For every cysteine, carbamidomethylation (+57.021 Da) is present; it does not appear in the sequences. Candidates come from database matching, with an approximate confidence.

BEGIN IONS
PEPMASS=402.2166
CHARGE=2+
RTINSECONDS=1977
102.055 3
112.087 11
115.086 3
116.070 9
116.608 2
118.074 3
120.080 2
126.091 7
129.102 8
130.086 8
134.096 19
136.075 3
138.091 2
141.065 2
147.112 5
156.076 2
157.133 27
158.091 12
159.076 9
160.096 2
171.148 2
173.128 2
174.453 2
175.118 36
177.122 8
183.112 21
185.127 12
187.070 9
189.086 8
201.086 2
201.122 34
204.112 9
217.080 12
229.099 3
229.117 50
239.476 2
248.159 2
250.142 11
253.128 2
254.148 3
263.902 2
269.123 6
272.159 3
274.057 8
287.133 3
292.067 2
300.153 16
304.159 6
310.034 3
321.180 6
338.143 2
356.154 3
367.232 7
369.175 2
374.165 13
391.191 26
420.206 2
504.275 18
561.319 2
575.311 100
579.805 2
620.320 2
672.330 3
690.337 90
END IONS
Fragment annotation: 175.118 y1, 304.159 y2, 391.191 y3, 504.275 y4, 575.311 y5, 690.337 y6, 229.117 b2, 300.153 b3, 158.091 y1-17, 287.133 y2-17, 374.165 y3-17, 672.330 y6-18, 201.122 a2, 272.159 a3, 157.133 int(AL-28), 159.076 int(DA-28), 185.127 int(AL), 187.070 int(DA), 189.086 int(SE-28), 217.080 int(SE), 102.055 imm(E), 112.087 imm(R-17)
Putative IDs:
  IDALSER | confident, 99%
Calculated monoisotopic mass: 802.4185 Da
Bonds covered: 6 of 6
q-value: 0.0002
Neutral mass: 802.419 Da
Stretches of unproven order: none

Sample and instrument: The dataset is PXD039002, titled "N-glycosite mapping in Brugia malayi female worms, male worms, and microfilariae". Organism(s): Brugia malayi. Conditions of this sample: material: whole worms; time: adult female; treatment: PNGase F deglycosylation in 18O water; extract: total tryptic peptides (no enrichment). Cleavage enzyme: trypsin. Which instrument and fragmentation? Q Exactive and HCD.